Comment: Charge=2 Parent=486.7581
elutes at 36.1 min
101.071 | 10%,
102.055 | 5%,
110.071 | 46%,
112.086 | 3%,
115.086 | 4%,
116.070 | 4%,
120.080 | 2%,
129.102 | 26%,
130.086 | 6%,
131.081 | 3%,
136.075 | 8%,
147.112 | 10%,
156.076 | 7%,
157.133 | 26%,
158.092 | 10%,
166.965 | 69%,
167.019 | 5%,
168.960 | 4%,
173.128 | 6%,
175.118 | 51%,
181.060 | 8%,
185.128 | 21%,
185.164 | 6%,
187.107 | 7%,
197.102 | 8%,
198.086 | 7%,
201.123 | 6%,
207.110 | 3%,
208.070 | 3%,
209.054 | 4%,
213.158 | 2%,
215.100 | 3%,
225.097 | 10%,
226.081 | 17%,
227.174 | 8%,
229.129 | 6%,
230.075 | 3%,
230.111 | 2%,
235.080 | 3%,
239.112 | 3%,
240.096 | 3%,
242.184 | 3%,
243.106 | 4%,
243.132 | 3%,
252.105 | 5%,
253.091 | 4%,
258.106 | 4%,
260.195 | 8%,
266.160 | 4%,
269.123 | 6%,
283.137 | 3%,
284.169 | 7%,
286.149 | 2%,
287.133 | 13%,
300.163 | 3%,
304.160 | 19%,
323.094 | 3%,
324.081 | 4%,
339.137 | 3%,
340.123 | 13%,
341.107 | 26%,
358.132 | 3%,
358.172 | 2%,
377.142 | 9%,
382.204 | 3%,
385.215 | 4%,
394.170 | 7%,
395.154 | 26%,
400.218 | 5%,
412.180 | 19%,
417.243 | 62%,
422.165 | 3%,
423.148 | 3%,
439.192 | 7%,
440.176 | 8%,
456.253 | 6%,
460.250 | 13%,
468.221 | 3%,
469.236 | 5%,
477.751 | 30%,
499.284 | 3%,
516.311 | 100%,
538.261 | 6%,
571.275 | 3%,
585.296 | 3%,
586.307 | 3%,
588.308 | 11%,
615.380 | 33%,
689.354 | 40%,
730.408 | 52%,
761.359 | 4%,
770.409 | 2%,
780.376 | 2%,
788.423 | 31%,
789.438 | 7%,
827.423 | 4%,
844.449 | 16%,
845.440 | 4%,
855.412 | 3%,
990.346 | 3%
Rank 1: QNDVVLER, 0.99
Mods: none
Explained intensity: 48%
Backbone bonds with an ion: 7 of 7
Organism: Vibrio cholerae
Precursor neutral mass: 971.502 Da
Residues the ladder does not order: none
Peak labels: 101.071 -> a1, 102.055 -> E immonium, 112.086 -> R-NH3 immonium, 158.092 -> y1-NH3, 175.118 -> y1, 185.164 -> int(VL-CO), 187.107 -> int(DV-CO), 213.158 -> int(VL), 215.100 -> int(DV), 225.097 -> b2-H2O, 226.081 -> b2-NH3, 230.075 -> int(ND), 243.106 -> b2, 243.132 -> int(LE), 286.149 -> y2-H2O, 287.133 -> y2-NH3, 304.160 -> y2, 340.123 -> b3-H2O, 341.107 -> b3-NH3, 358.132 -> b3, 400.218 -> y3-NH3, 417.243 -> y3, 439.192 -> b4-H2O, 440.176 -> b4-NH3, 477.751 -> prec-H2O++, 499.284 -> y4-NH3, 516.311 -> y4, 538.261 -> b5-H2O, 615.380 -> y5, 730.408 -> y6, 827.423 -> y7-NH3, 844.449 -> y7

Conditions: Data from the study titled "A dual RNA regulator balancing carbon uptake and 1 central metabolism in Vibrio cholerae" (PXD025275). Origin (species): Vibrio cholerae O1 biovar El Tor str. N16961. Sample conditions: material: cell lysate immunoprecipitate; genotype: wild type with SPA-tagged vcdP over-expression plasmid; treatment: anti-FLAG pull-down; medium: LB; time: mid-log phase. Proteolysis was carried out with trypsin. Instrument: Q Exactive Plus; fragmentation: HCD.